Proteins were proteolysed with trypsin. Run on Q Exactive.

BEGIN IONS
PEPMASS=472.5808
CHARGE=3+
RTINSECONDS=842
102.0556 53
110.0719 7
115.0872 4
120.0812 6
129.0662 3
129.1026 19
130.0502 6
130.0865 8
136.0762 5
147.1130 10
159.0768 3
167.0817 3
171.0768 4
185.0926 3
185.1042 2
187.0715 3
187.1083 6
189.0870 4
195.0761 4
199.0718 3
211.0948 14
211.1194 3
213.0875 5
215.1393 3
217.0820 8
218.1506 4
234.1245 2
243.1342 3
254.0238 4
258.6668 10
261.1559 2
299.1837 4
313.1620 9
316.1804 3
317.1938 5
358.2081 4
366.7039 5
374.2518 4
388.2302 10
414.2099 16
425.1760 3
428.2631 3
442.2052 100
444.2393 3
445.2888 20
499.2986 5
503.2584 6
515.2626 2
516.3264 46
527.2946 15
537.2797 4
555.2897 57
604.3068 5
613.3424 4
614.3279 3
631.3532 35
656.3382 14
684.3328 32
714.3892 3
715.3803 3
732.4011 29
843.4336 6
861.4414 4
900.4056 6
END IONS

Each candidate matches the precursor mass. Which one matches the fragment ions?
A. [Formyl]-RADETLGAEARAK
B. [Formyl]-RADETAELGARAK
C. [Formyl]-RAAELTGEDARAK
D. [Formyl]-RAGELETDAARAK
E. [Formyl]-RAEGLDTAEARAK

Pick D, [Formyl]-RAGELETDAARAK. b and y ions matched to peaks: 5 for A, 5 for B, 5 for C, 17 for D and 8 for E.

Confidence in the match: good, 85%
Peak annotations: 102.0556 immonium E | 129.0662 internal-AG | 129.1026 y1-18 | 130.0865 y1-17 | 147.1130 y1 | 159.0768 internal-GE-28 | 185.1042 b1 | 187.0715 internal-GE | 189.0870 internal-TD-28 | 199.0718 internal-TD-18 | 215.1393 internal-EL-28 | 217.0820 internal-TD | 218.1506 y2 | 243.1342 internal-EL | 258.6668 y5^2+ | 299.1837 internal-AAR | 313.1620 b3 | 316.1804 y6^2+ | 366.7039 y7^2+ | 374.2518 y3 | 414.2099 a4 | 425.1760 b4-17 | 428.2631 y4-17 | 442.2052 b4 | 445.2888 y4 | 499.2986 y5-17 | 516.3264 y5 | 527.2946 a5 | 537.2797 b5-18 | 555.2897 b5 | 613.3424 y6-18 | 614.3279 y6-17 | 631.3532 y6 | 656.3382 a6 | 684.3328 b6 | 714.3892 y7-18 | 715.3803 y7-17 | 732.4011 y7 | 843.4336 y8-18 | 861.4414 y8 | 900.4056 b8